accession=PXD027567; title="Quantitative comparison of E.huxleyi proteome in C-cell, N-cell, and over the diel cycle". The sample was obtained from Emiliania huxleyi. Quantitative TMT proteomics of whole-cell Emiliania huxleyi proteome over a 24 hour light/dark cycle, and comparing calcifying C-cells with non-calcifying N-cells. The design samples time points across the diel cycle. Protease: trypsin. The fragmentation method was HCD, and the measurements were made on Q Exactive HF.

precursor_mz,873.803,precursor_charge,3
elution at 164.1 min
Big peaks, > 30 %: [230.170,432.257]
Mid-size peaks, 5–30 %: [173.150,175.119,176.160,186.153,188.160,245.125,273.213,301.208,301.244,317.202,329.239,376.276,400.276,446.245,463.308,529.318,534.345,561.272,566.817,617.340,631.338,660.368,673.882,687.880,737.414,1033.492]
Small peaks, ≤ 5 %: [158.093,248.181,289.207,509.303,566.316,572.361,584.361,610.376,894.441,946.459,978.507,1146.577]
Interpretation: [+229.1629]-SEDVK[+229.1629]DEIVLSGNDIDAVSR - confident, 99%
Modified residues: a TMT 6/10/11-plex tag on the N-terminus and a TMT 6/10/11-plex tag on K5
Calculated monoisotopic mass: 2618.3805 Da
Explained intensity: 67%
Observed mass: 2618.387 Da
Order taken from the database: V4-K5, G12-D14, I15-D16, A17-S19
Labelled peaks:
| m/z | ion |
|---|---|
| 158.09 | y1-NH3 |
| 175.12 | y1 |
| 230.17 | cleaved tag |
| 245.13 | y2-NH3 |
| 289.21 | a1 |
| 317.20 | b1 |
| 432.26 | y4 |
| 446.25 | b2 |
| 509.30 | b5 2+ |
| 561.27 | b3 |
| 566.82 | b6 2+ |
| 572.36 | int(DVK[+229.1629]) |
| 631.34 | b7 2+ |
| 660.37 | y6 |
| 687.88 | b8 2+ |
| 737.41 | b9 2+ |
| 946.46 | y9 |
| 1033.49 | y10 |
| 1146.58 | y11 |